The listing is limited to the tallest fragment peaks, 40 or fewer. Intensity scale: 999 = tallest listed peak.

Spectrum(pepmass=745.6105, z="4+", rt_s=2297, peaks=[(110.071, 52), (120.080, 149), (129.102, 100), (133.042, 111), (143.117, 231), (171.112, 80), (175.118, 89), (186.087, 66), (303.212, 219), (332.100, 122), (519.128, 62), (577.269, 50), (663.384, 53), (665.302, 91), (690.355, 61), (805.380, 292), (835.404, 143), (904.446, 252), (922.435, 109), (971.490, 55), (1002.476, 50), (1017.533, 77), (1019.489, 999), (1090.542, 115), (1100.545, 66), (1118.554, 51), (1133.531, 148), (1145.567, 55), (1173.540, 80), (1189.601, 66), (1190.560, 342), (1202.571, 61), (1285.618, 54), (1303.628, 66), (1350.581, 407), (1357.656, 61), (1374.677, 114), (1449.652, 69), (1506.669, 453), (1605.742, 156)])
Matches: {"GLNTFLHTSFANAVGVC(cam)GNPSGLC(cam)SDKR": "99%"}
Chemical formula: C126H199N39O41S2
Intensity explained: 78%
Bond coverage: 17 of 27
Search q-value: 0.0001
Organism: Mus musculus
Order not shown by the fragments: G1-L2, N3-S9, G22-L23, C24-D26
Annotation: {"Imm-H": 110.071, "Imm-F": 120.080, "Imm-C(cam)": 133.042, "a2": 143.117, "b2": 171.112, "y1": 175.118, "internal AN": 186.087, "y2": 303.212, "internal C(cam)GN": 332.100, "y5": 665.302, "y7": 835.404, "y8": 922.435, "b9": 971.490, "y9": 1019.489, "b10-H2O": 1100.545, "b10": 1118.554, "y10": 1133.531, "b11": 1189.601, "y11": 1190.560, "b12-H2O": 1285.618, "b12": 1303.628, "y12": 1350.581, "b13-NH3": 1357.656, "b13": 1374.677, "y13": 1449.652, "y14": 1506.669, "y15": 1605.742}

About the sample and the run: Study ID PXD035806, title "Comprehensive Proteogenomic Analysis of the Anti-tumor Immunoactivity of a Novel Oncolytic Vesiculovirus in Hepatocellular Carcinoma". Species sampled: Mus musculus. FFPE tissue deparaffinized with xylene, lysed in SDS, FASP digestion with trypsin; C18 nanoLC 60 min gradient; Orbitrap Exploris 480, DDA, HCD. Conditions of this sample: extract: FFPE tissue, SDS lysis, FASP trypsin digestion. Digestion: trypsin. The spectra were recorded on Orbitrap Exploris 480.